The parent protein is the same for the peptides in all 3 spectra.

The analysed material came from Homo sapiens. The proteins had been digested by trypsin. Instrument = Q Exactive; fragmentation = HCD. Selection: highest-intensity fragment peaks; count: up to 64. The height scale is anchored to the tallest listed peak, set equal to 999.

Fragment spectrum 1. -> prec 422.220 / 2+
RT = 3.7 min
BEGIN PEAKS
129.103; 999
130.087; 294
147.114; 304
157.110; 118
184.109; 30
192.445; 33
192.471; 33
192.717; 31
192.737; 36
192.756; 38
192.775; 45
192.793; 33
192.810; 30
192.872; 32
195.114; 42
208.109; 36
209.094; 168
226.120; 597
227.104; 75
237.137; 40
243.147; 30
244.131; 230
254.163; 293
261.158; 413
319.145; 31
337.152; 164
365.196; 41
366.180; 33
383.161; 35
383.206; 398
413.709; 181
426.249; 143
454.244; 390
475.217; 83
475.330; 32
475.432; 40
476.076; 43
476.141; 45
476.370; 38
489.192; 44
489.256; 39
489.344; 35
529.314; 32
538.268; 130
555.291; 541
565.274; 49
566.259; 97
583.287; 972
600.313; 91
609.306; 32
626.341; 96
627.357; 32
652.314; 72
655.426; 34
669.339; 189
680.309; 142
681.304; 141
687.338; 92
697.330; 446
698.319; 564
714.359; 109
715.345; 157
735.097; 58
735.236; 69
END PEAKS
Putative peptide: RPEAENK
Probability correct: 90%
Fragment assignments: [(129.103, "y1-H2O"), (583.287, "b5"), (555.291, "a5"), (697.330, "b6"), (261.158, "y2"), (383.206, "b3"), (454.244, "b4"), (147.114, "y1"), (130.087, "y1-NH3"), (254.163, "b2"), (244.131, "y2-NH3"), (669.339, "a6"), (413.709, "precursor-NH3²⁺"), (209.094, "internal PE-H2O"), (426.249, "a4"), (680.309, "b6-NH3"), (566.259, "b5-NH3"), (687.338, "y6"), (227.104, "internal PE"), (565.274, "b5-H2O"), (365.196, "b3-H2O"), (237.137, "b2-NH3"), (366.180, "b3-NH3"), (243.147, "y2-H2O")]

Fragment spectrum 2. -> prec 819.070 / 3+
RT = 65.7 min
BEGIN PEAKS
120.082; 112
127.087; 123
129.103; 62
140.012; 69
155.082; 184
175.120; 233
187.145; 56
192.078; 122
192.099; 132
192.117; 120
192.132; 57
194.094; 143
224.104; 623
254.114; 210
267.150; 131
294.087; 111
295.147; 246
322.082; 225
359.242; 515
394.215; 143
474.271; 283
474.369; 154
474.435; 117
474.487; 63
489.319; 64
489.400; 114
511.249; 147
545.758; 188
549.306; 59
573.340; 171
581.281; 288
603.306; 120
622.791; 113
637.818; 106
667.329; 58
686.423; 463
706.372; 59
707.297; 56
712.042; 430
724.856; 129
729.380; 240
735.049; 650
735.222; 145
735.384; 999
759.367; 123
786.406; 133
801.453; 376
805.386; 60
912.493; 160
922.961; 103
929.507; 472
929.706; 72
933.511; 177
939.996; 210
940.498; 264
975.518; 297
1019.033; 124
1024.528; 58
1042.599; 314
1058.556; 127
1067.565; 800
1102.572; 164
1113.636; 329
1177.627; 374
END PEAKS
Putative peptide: GPS(ph)PSASQREHQALQDLVDLAR
Probability correct: 98%
Fragment assignments: [(1067.565, "y19²⁺"), (224.104, "b3-H3PO4"), (359.242, "y3"), (929.507, "y8"), (686.423, "y6"), (712.042, "y19³⁺"), (801.453, "y7"), (1113.636, "y10"), (1042.599, "y9"), (975.518, "y17²⁺"), (474.271, "y4"), (940.498, "y16²⁺ 13C"), (175.120, "y1"), (322.082, "b3"), (939.996, "y16²⁺"), (155.082, "b2"), (573.340, "y5"), (912.493, "y8-NH3"), (786.406, "precursor-H3PO4³⁺"), (1058.556, "y19-H2O²⁺"), (1019.033, "y18²⁺"), (127.087, "a2"), (622.791, "b12-H3PO4²⁺"), (294.087, "a3"), (707.297, "b13²⁺")]

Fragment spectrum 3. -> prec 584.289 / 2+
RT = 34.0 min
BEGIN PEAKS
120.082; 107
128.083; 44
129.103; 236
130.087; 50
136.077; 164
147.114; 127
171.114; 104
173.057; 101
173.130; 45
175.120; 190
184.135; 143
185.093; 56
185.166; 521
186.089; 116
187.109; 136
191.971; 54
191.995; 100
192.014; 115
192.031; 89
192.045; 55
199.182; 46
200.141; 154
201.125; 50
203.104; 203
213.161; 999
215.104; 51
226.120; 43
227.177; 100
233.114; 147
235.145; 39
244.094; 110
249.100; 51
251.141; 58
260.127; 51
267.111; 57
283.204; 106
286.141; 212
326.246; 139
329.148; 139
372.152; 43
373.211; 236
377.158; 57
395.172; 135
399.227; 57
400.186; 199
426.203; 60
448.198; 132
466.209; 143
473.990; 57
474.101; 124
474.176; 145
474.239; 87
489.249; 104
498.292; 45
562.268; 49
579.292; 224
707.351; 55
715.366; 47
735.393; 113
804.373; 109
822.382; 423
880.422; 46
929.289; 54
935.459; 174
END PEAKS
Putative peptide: EHQALQDLVD
Probability correct: 99%
Fragment assignments: [(822.382, "b7"), (579.292, "b5"), (935.459, "b8"), (233.114, "y2"), (466.209, "b4"), (395.172, "b3"), (448.198, "b4-H2O"), (804.373, "b7-H2O"), (267.111, "b2"), (377.158, "b3-H2O"), (707.351, "b6"), (215.104, "y2-H2O"), (249.100, "b2-H2O"), (562.268, "b5-NH3")]

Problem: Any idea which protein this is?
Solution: Structure-specific endonuclease subunit SLX4 (SLX4, Q8IY92).